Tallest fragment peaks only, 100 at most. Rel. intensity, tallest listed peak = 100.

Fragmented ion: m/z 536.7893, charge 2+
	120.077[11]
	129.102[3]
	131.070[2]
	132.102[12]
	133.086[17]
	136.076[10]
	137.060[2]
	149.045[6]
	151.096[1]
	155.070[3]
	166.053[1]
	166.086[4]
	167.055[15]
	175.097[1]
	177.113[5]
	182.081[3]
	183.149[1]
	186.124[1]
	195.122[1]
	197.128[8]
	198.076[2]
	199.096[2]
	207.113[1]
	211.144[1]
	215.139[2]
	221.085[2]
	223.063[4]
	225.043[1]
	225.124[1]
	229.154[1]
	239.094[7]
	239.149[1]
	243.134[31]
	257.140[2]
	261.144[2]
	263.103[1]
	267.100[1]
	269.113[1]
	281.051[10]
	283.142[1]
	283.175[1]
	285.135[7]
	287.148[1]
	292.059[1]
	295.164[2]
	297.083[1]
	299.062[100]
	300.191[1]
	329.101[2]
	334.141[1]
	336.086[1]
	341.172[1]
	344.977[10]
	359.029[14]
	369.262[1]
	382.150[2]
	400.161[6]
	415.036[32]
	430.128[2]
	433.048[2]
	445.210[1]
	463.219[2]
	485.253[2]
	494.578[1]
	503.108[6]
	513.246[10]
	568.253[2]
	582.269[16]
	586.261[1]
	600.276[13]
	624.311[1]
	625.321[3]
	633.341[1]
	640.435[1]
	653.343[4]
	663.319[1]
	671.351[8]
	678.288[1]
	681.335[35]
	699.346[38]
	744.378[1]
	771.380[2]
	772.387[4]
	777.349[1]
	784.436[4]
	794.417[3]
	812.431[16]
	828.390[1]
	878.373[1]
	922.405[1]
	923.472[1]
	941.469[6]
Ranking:
* HFDLSVIEL (0.99)
Mods: none
Calculated monoisotopic mass: 1071.5601 Da
Intensity explained: 38%
Taxon: Homo sapiens
Identified fragments: y1 at 132.102, y2 at 261.144, b2 at 285.135, b3 at 400.161, b4 at 513.246, b5 at 600.276, b6 at 699.346, b7 at 812.431, b8 at 941.469, y2-18 at 243.134, b3-18 at 382.150, b5-18 at 582.269, b6-18 at 681.335, b6-18^2 at 341.172, b7-18 at 794.417, a2 at 257.140, a4 at 485.253, a6 at 671.351, a7 at 784.436, LSV internal at 300.191, FDLS internal at 463.219

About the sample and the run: The sample was prepared from Homo sapiens. Sample details: strain: C1R.B*35:01; material: B-lymphoblastoid cells; genotype: transfected with HLA-B*35:01; treatment: uninfected; extract: HLA class I peptides immunopurified with W6/32 antibody; fraction: pool 9. The peptides were not produced by a protease digestion step. MS instrument: Q Exactive.